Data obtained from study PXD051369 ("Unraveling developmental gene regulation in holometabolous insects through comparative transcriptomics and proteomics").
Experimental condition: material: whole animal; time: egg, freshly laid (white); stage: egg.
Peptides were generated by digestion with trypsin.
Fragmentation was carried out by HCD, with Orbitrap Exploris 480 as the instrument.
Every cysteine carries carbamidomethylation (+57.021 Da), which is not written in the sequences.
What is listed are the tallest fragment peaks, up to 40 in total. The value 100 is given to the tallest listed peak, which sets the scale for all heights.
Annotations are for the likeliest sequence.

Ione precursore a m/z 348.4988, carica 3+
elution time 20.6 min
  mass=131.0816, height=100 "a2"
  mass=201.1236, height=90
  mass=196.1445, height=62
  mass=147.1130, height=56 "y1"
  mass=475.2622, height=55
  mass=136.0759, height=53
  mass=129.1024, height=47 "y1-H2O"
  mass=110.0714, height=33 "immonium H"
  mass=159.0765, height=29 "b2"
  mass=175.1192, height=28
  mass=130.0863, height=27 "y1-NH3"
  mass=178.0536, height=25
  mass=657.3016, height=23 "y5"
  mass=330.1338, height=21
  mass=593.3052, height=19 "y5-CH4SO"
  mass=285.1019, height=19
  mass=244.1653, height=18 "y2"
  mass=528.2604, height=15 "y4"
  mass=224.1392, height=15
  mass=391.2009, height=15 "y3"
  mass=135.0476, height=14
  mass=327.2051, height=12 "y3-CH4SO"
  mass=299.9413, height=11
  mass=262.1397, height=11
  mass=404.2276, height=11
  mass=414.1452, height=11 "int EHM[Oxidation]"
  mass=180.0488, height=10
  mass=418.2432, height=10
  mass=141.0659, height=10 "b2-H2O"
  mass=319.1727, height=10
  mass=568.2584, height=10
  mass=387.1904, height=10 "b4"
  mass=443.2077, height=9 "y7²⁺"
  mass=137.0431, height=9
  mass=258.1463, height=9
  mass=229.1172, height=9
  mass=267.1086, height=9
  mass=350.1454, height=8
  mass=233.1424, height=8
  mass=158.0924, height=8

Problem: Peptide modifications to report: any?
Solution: Yes; oxidation on M7.

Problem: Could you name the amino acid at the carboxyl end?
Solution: It is lysine (K).

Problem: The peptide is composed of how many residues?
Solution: A total of 9 residues.

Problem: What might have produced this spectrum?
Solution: SADIEHM[Oxidation]PK
ID confidence: 0.99

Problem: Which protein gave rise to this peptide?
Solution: Egg protein 80 (E5EVW0), residues 482 to 490 (not unique: other genes encoding it, 1).

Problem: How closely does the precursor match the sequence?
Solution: The m/z calculates to 348.4991, so the error is -0.7 ppm.

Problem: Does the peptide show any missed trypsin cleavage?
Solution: The peptide contains none.

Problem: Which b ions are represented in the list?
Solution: b2 and b4.